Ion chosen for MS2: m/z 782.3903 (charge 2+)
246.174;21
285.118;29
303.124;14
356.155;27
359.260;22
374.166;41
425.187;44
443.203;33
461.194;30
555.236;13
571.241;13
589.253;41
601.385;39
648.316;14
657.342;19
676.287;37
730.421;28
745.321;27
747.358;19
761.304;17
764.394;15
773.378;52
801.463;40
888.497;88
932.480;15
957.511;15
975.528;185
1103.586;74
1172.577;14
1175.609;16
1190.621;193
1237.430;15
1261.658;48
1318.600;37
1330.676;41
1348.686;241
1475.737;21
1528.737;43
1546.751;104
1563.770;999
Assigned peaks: 285.118 [b3-H2O], 303.124 [b3], 356.155 [b4-H2O], 359.260 [y3], 374.166 [b4], 461.194 [b5], 571.241 [b6-H2O], 589.253 [b6], 601.385 [y5], 676.287 [b7], 730.421 [y6], 745.321 [b8-H2O], 773.378 [prec-H2O²⁺], 801.463 [y7], 888.497 [y8], 957.511 [y9-H2O], 975.528 [y9], 1103.586 [y10], 1190.621 [y11], 1261.658 [y12], 1318.600 [b13], 1330.676 [y13-H2O], 1348.686 [y13], 1563.770 [prec]
Sequences that fit:
* SQSASQSSAEEILVK [99%]
Intensity explained: 85% | Backbone bonds with an ion: 11 of 14 | Protein match: Succinate dehydrogenase subunit C (PDIGIT_LOCUS2732, A0A9W4XIG3) | Location: 35-49 | Peptide ends: one end was not made by the enzyme | Residues whose order the peaks leave open: S1-Q2, E11-I12, V14-K15

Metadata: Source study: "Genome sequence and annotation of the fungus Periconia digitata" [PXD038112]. The sample material stems from Periconia digitata. Conditions of this sample: strain: Y3 (CNCM I-4278); material: mycelium. Digestion was done with trypsin. Instrument = timsTOF Pro.